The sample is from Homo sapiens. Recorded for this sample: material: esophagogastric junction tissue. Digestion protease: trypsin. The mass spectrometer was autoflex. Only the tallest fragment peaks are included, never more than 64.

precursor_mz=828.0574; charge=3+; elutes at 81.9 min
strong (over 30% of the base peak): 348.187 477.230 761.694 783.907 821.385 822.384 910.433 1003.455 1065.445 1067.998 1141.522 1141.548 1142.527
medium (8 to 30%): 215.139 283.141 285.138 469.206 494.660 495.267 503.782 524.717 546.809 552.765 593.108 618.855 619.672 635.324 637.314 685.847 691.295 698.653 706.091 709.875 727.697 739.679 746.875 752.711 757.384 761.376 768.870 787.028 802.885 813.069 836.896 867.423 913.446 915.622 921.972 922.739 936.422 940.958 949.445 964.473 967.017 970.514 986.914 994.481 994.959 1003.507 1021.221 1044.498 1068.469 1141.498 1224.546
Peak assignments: b3 348.187, b4 477.230, int. FHPL 495.267, y9-NH3++ 524.717, y7 821.385, p-NH3+++ 822.384, y14++ 836.896, y15++ 910.433, y8 936.422, y16-H2O++ 994.481, y16-NH3++ 994.959, b8 1044.498, y9 1065.445, y17++ 1067.998, y18++ 1141.522
Candidates:
* SLFEWFHPLFLEDESSSFHK - 0.85
Modifications: none
Formula: C119H160N26O33
Monoisotopic mass: 2481.1641 Da
Error: -5.5 ppm
Bond coverage: 9 of 19
Protein match: Plasma alpha-L-fucosidase (FUCA2, Q9BTY2)
Protein positions: 182-201
Measured neutral mass: 2481.150 Da
Termini: one end was not made by the enzyme
Stretches of unproven order: S1-L2, H7-P8, L9-L11, E14-K20